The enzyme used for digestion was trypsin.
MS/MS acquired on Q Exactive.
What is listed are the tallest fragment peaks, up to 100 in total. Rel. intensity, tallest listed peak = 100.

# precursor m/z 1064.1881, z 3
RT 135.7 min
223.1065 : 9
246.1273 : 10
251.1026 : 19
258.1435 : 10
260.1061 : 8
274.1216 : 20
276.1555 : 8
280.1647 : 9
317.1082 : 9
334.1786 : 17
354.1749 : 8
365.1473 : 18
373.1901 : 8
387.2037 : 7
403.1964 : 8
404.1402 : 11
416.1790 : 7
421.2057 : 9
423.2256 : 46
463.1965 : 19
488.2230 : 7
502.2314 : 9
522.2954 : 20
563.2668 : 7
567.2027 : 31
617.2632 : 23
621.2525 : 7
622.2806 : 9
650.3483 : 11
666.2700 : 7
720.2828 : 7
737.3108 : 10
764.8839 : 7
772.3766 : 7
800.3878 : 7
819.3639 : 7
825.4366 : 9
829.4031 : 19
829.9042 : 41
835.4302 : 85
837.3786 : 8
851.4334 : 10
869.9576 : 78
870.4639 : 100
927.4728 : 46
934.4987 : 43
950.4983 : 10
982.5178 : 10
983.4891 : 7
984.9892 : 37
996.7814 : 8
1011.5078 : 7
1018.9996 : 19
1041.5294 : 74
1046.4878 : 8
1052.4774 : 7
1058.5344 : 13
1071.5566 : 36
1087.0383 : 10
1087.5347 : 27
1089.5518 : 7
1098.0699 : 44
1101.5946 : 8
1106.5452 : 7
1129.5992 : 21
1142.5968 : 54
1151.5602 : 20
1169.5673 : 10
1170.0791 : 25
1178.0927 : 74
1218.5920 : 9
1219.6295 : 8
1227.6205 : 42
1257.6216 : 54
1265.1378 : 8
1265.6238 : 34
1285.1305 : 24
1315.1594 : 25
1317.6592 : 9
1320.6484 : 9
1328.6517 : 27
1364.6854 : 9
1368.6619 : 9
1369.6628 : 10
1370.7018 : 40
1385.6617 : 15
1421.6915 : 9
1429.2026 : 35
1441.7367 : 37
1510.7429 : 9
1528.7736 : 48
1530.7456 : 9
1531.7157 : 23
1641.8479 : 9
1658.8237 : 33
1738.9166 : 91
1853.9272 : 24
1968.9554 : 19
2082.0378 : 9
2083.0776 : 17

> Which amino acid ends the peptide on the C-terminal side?
K, that is, lysine.

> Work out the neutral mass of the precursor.
3189.542 Da, from (m/z − 1.00728) × 3.

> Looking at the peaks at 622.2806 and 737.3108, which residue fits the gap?
Delta = 115.0302; match: aspartate (D) (residue mass 115.0269).

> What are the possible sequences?
1. AVYSNSDVC(+57.02)ILDDPLSALDAHVGQQVFEK	very strong

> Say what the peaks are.
223.1065: int. YS-CO
246.1273: int. C(+57.02)I-CO
251.1026: int. YS
258.1435: y2-H2O
260.1061: int. VC(+57.02)
274.1216: int. C(+57.02)I
276.1555: y2
317.1082: int. NSD
334.1786: b3
365.1473: int. YSN
373.1901: int. VC(+57.02)I
387.2037: int. C(+57.02)IL
403.1964: b4-H2O
404.1402: int. SNSD
416.1790: int. NSDV
421.2057: b4
423.2256: y3
502.2314: int. C(+57.02)ILD
522.2954: y4
622.2806: b6
650.3483: y5
720.2828: b7-NH3
737.3108: b7
764.8839: y14²⁺
819.3639: b8-NH3
835.4302: y7
869.9576: y16²⁺
870.4639: y16²⁺ isotope
927.4728: y17²⁺
934.4987: y8
984.9892: y18²⁺
1041.5294: y19²⁺
1071.5566: y9
1089.5518: y20-NH3²⁺
1098.0699: y20²⁺
1142.5968: y10
1169.5673: b22-H2O²⁺
1170.0791: b22-H2O²⁺ isotope
1178.0927: y21²⁺
1218.5920: y22-H2O²⁺
1227.6205: y22²⁺
1257.6216: y11
1285.1305: y23²⁺
1328.6517: y24²⁺
1370.7018: y12
1385.6617: y25²⁺
1429.2026: y26²⁺
1441.7367: y13
1510.7429: y27²⁺
1528.7736: y14
1641.8479: y15
1738.9166: y16
1853.9272: y17
1968.9554: y18
2082.0378: y19

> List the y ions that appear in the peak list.
y2, y3, y4, y5, y7, y8, y9, y10, y11, y12, y13, y14, y15, y16, y17, y18, y19, y20, y21, y22, y23, y24, y25, y26 and y27.

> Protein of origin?
ABC transporter C family member 1 (ABCC1, Q9C8G9), residues 753 to 781 (other genes whose proteins hold it: 1).

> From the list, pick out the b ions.
b3, b4, b6 and b7.

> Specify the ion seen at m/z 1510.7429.
m/z 1510.7429 represents y27²⁺, namely the last 27 residues (YSNSDVCILDDPLSALDAHVGQQVFEK), charge 2+.